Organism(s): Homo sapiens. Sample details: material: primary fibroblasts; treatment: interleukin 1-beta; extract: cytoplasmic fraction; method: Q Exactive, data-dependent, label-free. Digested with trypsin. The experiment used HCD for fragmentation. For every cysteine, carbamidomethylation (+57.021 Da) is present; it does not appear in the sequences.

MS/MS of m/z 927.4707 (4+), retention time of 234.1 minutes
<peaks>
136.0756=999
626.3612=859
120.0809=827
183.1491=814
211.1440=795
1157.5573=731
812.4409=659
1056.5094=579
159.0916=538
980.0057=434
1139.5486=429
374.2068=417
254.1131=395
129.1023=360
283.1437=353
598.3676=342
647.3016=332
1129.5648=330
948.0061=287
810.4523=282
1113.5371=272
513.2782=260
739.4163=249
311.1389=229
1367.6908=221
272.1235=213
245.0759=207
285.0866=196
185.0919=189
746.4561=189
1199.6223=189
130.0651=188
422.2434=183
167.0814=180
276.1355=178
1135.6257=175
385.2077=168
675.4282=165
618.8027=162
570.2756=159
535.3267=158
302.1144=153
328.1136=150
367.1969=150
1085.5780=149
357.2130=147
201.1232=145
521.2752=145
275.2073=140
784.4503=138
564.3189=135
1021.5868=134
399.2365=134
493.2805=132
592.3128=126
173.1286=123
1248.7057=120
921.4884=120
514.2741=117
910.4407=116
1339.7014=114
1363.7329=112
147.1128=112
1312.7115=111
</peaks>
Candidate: RLENIWDETPLYFAPSSLFDLNFQAGFLM[Oxidation]KK 99%
Modified residues: oxidation on M29 | Chemical formula: C174H256N40O48S | Calculated mass: 3705.8541 Da | Share of listed intensity explained: 91% | Bond coverage: 18 of 30 | Order taken from the database: R1-E3, D7-E8, P10-L11, Y12-A14, P15-S16, S17-D20, F23-Q24, G26-F27
What each peak is: 120.08 is immonium F | 129.10 is y1-18 | 136.08 is immonium Y | 147.11 is y1 | 159.09 is immonium W | 167.08 is int(PS-18) | 173.13 is int(SL-28) | 183.15 is int(PL-28) | 185.09 is int(PS) | 201.12 is int(SL) | 211.14 is int(PL) | 245.08 is int(DE) | 254.11 is int(PSS-18) | 272.12 is int(PSS) | 275.21 is y2 | 276.14 is int(FQ) | 283.14 is int(YF-28) | 302.11 is int(WD) | 311.14 is int(YF) | 374.21 is int(PLY) | 385.21 is int(PSSL) | 399.24 is b3 | 422.24 is y3 | 513.28 is b4 | 521.28 is int(PLYF) | 535.33 is y4 | 570.28 is b9-18^2+ | 592.31 is y15^3+ | 598.37 is a5 | 618.80 is b10-18^2+ | 626.36 is b5 | 647.30 is int(PSSLFD) | 739.42 is y6 | 746.46 is y7-64 | 784.45 is a6 | 810.45 is y7 | 812.44 is b6 | 910.44 is b7-17 | 921.49 is y8-17 | 948.01 is y17-64^2+ | 980.01 is y17^2+ | 1021.59 is y9-64 | 1056.51 is b8 | 1085.58 is y9 | 1129.56 is a9 | 1135.63 is y10-64 | 1139.55 is b9-18 | 1157.56 is b9 | 1199.62 is y10 | 1248.71 is y11-64 | 1312.71 is y11 | 1339.70 is a11 | 1363.73 is y12-64 | 1367.69 is b11